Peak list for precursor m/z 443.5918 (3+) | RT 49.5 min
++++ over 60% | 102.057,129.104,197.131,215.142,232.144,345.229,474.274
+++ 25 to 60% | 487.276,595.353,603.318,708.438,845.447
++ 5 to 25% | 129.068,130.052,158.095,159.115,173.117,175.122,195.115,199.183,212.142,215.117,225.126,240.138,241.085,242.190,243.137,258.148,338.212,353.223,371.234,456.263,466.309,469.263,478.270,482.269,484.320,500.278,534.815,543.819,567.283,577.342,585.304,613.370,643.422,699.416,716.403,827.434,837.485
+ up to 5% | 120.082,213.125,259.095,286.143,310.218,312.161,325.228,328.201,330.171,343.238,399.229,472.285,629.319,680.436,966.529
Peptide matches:
#1 EIIKELEEIGR [99%]
Modifications: none | Monoisotopic mass: 1327.7347 Da | Protein: Valine--tRNA ligase (valS, A0AAW8RCY7) | Protein's organism: Carnobacterium divergens | Neutral mass: 1327.754 Da | Residues whose order the peaks leave open: E1-I2
Annotated peaks: {"102.057": "a1", "158.095": "y1-17", "173.117": "y3^2+", "175.122": "y1", "215.117": "y2-17", "215.142": "a2", "225.126": "b2-18", "232.144": "y2", "240.138": "int KE-18", "241.085": "int EE-18", "242.190": "int IK", "243.137": "b2", "258.148": "int KE", "259.095": "int EE", "328.201": "y3-17", "338.212": "b3-18", "345.229": "y3", "353.223": "int IKE-18", "371.234": "int IKE", "456.263": "y4-18", "466.309": "b4-18", "474.274": "y4", "478.270": "y8-18^2+", "484.320": "b4", "487.276": "y8^2+", "500.278": "int KELE", "534.815": "y9-18^2+", "543.819": "y9^2+", "585.304": "y5-18", "595.353": "b5-18", "603.318": "y5", "708.438": "b6-18", "716.403": "y6", "827.434": "y7-18", "837.485": "b7-18", "845.447": "y7", "966.529": "b8-18"}

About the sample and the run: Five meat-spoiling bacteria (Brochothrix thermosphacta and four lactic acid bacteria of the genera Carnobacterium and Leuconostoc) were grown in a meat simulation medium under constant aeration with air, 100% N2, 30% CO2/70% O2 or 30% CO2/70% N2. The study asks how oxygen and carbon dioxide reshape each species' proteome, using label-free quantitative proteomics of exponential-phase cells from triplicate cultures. Conditions of this sample: material: bacterial cells; medium: meat simulation medium; time: exponential growth phase. Digestion protease: trypsin. Instrument used: Q Exactive HF-X. Fragmentation used: HCD.